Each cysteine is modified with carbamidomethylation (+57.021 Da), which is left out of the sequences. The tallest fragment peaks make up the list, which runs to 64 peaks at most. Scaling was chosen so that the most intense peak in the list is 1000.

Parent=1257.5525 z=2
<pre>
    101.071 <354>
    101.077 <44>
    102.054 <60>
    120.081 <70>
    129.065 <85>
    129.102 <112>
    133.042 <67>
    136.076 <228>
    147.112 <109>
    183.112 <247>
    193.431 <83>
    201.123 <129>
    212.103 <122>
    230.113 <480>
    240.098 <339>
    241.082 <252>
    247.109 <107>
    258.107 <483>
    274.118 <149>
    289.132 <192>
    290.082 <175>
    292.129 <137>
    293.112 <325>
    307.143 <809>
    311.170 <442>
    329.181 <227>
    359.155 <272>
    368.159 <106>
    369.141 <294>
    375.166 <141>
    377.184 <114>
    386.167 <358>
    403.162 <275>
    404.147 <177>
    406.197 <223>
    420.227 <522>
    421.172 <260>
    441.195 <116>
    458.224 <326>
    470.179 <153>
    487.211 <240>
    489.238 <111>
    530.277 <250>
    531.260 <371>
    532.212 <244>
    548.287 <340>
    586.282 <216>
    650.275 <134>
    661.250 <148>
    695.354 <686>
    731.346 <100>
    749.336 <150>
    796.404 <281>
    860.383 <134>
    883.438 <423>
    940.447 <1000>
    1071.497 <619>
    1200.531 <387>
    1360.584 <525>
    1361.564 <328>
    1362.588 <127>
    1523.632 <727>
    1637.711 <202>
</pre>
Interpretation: VTQEQYELYCEMGSTFQLCK, probability 0.99
Molecular formula: C108H164N26O37S3 | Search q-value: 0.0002
Peak identities:
ion	m/z
imm(Q)	101.071
imm(E)	102.054
imm(F)	120.081
y1-18	129.102
imm(C(cam))	133.042
imm(Y)	136.076
y1	147.112
b2-18	183.112
b2	201.123
int. TQ-18	212.103
int. TQ	230.113
int. QE-18	240.098
int. QE	258.107
y2-18	289.132
int. CE	290.082
int. QY	292.129
int. YE	293.112
y2	307.143
b3-18	311.170
b3	329.181
int. TQE	359.155
int. QEQ-18	368.159
int. TFQ	377.184
int. QEQ	386.167
int. EQY-18	403.162
int. YEL	406.197
y3	420.227
int. EQY	421.172
b4-17	441.195
b4	458.224
int. TQEQ	487.211
y4-18	530.277
y4-17	531.260
y4	548.287
b5	586.282
y5	695.354
b6	749.336
y6	796.404
b7-18	860.383
y7	883.438
y8	940.447
y9	1071.497
y10	1200.531
y11	1360.584
y12	1523.632

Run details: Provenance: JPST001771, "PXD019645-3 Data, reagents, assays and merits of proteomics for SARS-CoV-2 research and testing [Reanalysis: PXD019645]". Sample conditions: material: cells. Digestion of the proteins employed trypsin. Instrument used: Orbitrap Fusion Lumos.